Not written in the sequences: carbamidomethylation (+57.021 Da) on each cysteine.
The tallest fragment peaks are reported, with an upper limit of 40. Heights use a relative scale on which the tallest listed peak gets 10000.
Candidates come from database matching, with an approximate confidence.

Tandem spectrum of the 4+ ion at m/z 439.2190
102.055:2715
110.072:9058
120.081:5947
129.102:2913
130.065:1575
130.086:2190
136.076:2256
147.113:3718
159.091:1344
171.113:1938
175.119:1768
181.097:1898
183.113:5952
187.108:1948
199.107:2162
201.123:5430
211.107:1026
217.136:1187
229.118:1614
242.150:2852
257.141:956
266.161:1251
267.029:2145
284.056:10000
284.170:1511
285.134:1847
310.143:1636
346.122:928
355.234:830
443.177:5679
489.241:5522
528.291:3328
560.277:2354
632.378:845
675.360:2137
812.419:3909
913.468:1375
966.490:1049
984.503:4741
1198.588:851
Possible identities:
1. EVPTEDVATHFPFHK [confident]
Precursor mass error: -0.1 ppm | Matched intensity: 62% | Neutral mass: 1752.847 Da
Peak annotations: y1 at 147.113, y2 at 284.170, y4 at 528.291, y5 at 675.360, y6 at 812.419, y7 at 913.468, y8 at 984.503, y10 at 1198.588, b2 at 229.118, y1-H2O at 129.102, y1-NH3 at 130.086, y2-H2O at 266.161, y8-H2O at 966.490, b2-H2O at 211.107, a1 at 102.055, a2 at 201.123, int VA at 171.113, int PT-H2O at 181.097, int PT at 199.107, int HF-CO at 257.141, int HF at 285.134, int TED at 346.122, int PTED at 443.177, imm H at 110.072, imm F at 120.081

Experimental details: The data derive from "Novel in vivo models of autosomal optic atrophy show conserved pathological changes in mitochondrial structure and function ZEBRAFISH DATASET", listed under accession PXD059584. The sample derives from Danio rerio. Conditions of this sample: material: larval heads. Digestion: trypsin. MS used: Q Exactive. Fragments with a clear isotope pattern were recalculated as singly charged ions.